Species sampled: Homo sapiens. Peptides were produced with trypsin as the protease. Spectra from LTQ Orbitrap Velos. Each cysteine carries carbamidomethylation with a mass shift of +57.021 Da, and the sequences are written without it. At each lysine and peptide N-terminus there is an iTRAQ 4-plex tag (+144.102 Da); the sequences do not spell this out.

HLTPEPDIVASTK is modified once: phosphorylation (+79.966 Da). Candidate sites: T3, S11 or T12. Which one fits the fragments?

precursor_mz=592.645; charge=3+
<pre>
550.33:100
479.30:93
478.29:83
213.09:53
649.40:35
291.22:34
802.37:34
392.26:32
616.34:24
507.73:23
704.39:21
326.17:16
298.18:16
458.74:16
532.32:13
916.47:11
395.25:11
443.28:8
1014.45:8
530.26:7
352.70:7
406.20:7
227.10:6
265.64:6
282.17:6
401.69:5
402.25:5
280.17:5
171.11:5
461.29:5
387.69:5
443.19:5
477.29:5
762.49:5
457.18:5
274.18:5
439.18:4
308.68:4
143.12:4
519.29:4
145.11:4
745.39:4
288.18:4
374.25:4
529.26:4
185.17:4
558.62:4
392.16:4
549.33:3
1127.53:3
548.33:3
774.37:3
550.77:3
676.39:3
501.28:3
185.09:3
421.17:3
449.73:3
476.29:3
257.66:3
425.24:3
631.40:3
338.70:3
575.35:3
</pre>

With the modification at T3, the peptide reads HLT(+79.97)PEPDIVASTK. Agreement with y3 at 479.30, y4 at 550.33 and y5 at 649.40 is found for T3 but not for S11. The fragment evidence, y3 at 479.30, y4 at 550.33 and y5 at 649.40, agrees with T3 but not with T12.

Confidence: confident
Interpreted peaks: 143.12 is internal VA-CO, 145.11 is whole tag, 171.11 is internal VA, 185.09 is internal PD-CO, 213.09 is internal PD, 227.10 is internal PE, 282.17 is b1, 288.18 is b4-H3PO4^2, 291.22 is y1, 326.17 is internal PDI, 352.70 is b5-H3PO4^2, 374.25 is y2-H2O, 392.16 is internal LT(+79.97)P, 392.26 is y2, 395.25 is b2, 401.69 is b5^2, 425.24 is internal PDIV, 439.18 is internal PEPD, 458.74 is b7-H3PO4^2, 461.29 is y3-H2O, 478.29 is b3-H3PO4, 479.30 is y3, 507.73 is b7^2, 532.32 is y4-H2O, 550.33 is y4, 575.35 is b4-H3PO4, 631.40 is y5-H2O, 649.40 is y5, 704.39 is b5-H3PO4, 762.49 is y6, 774.37 is a5, 802.37 is b5, 916.47 is b7-H3PO4, 1014.45 is b7, 1127.53 is b8